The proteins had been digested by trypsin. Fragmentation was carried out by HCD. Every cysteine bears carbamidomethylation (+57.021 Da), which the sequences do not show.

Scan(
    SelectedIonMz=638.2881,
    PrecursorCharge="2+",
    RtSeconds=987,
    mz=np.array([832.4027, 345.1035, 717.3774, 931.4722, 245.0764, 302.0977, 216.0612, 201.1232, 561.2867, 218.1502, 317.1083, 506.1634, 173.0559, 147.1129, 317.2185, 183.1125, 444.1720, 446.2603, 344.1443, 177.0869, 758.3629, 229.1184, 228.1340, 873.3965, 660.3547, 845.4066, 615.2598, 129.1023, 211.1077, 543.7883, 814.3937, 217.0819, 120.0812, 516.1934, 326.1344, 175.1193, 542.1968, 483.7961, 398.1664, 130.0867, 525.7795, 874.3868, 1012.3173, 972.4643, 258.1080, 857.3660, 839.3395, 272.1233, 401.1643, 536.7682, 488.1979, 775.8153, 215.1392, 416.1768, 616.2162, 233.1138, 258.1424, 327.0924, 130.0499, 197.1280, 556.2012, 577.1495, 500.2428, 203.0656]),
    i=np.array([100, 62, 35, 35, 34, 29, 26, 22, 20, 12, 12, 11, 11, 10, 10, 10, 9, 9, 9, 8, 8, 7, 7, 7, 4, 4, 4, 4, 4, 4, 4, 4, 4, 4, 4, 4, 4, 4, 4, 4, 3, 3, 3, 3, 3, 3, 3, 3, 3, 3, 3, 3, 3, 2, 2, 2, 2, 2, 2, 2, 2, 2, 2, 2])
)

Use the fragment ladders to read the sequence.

A precursor at m/z 638.2881 with charge 2+ means a neutral mass of 1274.562 Da.

Beginning at water plus a proton (19.018), read the y ions from the C-terminus:
y1 147.1129: +128.0951 = K
y2 218.1502: +71.0373 = A
y3 317.2185: +99.0683 = V
y4 446.2603: +129.0418 = E
y5 561.2867: +115.0264 = D
y6 660.3547: +99.0680 = V
y7 717.3774: +57.0227 = G
y8 832.4027: +115.0253 = D
y9 931.4722: +99.0695 = V
Gap from the last y ion to MH+: 344.10 = an unread stretch

b ions: N-terminus first, starting mass one proton (1.007):
b? 216.0612: +215.0539 = an unread stretch
b? 345.1035: +129.0423 = E
b? 444.1720: +99.0685 = V
b? 616.2162: +172.0442 = a gap consistent with D + G

That gives <gap 215.0539>EVDGVDEVAK; these steps do not settle the rest.

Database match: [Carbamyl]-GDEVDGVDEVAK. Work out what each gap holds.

The gap of 215.0539 is [Carbamyl]-GD, calculated 215.054.
Total: 1274.563 Da calculated, 1274.562 Da from the precursor.

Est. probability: 0.99
Peak labels: {"129.1023": "y1-H2O", "130.0867": "y1-NH3", "147.1129": "y1", "173.0559": "DG internal", "201.1232": "y2-NH3", "211.1077": "EV-H2O internal", "216.0612": "b2", "217.0819": "DE-CO internal", "218.1502": "y2", "229.1184": "EV internal", "245.0764": "DE internal", "272.1233": "VDG internal", "317.1083": "a3", "317.2185": "y3", "326.1344": "DEV-H2O internal", "327.0924": "b3-H2O", "344.1443": "DEV internal", "345.1035": "b3", "401.1643": "EVDG internal", "416.1768": "a4", "444.1720": "b4", "446.2603": "y4", "561.2867": "y5", "616.2162": "b6", "660.3547": "y6", "717.3774": "y7", "814.3937": "y8-H2O", "832.4027": "y8", "931.4722": "y9"}